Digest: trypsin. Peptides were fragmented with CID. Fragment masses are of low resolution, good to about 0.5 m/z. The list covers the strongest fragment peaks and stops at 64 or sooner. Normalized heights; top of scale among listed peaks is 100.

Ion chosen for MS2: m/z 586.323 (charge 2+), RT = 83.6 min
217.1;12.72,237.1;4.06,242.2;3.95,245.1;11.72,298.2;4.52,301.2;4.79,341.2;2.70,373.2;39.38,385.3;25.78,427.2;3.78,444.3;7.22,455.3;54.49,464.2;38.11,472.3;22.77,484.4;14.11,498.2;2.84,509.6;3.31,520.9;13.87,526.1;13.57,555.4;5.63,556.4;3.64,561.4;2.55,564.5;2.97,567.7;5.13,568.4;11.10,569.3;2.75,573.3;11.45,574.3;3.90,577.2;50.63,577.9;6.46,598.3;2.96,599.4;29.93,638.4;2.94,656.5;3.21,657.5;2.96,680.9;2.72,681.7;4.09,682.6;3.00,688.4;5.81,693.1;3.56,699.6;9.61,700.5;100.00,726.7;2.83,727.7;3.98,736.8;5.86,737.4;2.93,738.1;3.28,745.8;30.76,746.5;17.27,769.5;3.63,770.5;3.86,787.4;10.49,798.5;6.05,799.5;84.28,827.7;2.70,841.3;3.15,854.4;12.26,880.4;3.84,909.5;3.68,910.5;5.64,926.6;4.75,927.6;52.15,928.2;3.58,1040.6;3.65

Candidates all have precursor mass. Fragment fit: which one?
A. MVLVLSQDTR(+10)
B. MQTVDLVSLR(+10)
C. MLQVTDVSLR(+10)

MLQVTDVSLR(+10), choice C.

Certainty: very high, 99%
Interpreted peaks: 700.5 [y6], 799.5 [y7], 455.3 [b4-17], 927.6 [y8], 577.2 [prec-18^2], 373.2 [b3], 464.2 [y8^2], 599.4 [y5], 385.3 [y3], 472.3 [b4], 484.4 [y4], 520.9 [y9^2], 217.1 [a2], 245.1 [b2], 573.3 [b5], 787.4 [b7], 444.3 [a4], 688.4 [b6], 910.5 [y8-17], 555.4 [b5-18], 298.2 [y2], 574.3 [b5 M+1], 909.5 [y8-18], 1040.6 [y9]